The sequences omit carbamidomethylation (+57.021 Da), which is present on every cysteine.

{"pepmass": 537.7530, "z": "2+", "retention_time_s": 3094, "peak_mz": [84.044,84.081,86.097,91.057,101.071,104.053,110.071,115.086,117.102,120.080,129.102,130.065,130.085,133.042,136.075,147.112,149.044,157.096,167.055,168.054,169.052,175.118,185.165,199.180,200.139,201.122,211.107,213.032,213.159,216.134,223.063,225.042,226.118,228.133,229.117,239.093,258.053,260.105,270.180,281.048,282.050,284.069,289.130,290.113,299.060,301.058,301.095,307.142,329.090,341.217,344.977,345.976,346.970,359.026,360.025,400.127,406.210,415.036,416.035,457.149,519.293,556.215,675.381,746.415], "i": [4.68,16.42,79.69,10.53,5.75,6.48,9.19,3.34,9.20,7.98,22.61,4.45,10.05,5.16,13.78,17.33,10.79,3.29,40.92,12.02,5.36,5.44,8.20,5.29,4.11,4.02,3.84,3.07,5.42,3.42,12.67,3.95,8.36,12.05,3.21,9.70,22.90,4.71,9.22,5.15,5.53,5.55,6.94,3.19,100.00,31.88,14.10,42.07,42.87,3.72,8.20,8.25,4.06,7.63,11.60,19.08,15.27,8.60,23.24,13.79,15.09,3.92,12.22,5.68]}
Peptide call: CN[-17.0265]AAGVLVCK (prob. 0.75)
Neutral mass: 1073.491 Da
Peaks accounted for: {"147.112": "y1", "307.142": "y2", "406.210": "y3", "519.293": "y4", "675.381": "y6", "746.415": "y7", "258.053": "b2", "329.090": "b3", "400.127": "b4", "457.149": "b5", "556.215": "b6", "129.102": "y1-H2O", "130.085": "y1-NH3", "289.130": "y2-H2O", "290.113": "y2-NH3", "133.042": "a1", "301.095": "a3", "228.133": "int(AGV)", "270.180": "int(GVL)", "341.217": "int(AGVL)", "84.081": "imm. K-NH3", "86.097": "imm. L/I"}

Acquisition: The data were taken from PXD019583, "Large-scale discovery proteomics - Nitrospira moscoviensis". Taxonomy: Nitrospira moscoviensis. Recorded for this sample: run type: fraction series; strain: M-1; genome: NZ_CP011801.1; material: cells; medium: NOB mineral salts medium with nitrite; setting: membrane bioreactor, steady state; extract: soluble protein fraction, high pH reversed-phase fractionated; fraction: high pH fraction 4. Cleavage enzyme: trypsin. The measurements were made on Q Exactive.